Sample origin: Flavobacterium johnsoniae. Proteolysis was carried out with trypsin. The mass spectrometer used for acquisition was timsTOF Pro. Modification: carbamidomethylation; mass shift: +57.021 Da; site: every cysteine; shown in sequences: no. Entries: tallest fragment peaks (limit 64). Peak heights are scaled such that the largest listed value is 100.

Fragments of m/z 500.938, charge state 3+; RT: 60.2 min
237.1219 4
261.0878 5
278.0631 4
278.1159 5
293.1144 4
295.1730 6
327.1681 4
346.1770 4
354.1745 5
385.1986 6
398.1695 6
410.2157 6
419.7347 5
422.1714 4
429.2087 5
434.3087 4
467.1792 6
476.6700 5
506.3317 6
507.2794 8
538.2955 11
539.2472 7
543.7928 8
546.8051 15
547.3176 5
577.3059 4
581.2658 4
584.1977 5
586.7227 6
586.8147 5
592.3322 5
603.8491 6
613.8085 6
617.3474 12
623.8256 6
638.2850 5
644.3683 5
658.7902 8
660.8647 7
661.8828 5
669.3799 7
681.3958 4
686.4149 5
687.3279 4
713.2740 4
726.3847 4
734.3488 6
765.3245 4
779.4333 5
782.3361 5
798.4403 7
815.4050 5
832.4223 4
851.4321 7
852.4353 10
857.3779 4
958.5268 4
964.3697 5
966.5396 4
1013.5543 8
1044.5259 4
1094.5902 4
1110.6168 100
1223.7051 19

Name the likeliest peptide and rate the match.
  YNLPSKEYFVLK 90%

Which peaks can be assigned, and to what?
1110.6168	y9
1223.7051	y10
546.8051	y9-H2O(2+)
1013.5543	y8
507.2794	y8(2+)
539.2472	EYFV internal
669.3799	y11(2+)
798.4403	y6
660.8647	y11-NH3(2+)
506.3317	y4
603.8491	y10-NH3(2+)
261.0878	b2-NH3
278.1159	b2
815.4050	b7-NH3
293.1144	EY internal
832.4223	b7

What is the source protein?
Dipeptidyl-peptidase-4 (SAMN05444388_101522, A0A1M5GQZ5), residues 467 to 478.

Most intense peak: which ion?
m/z 1110.6168 is y9: the last 9 residues (PSKEYFVLK), charge 1+.

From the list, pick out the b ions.
b2 and b7.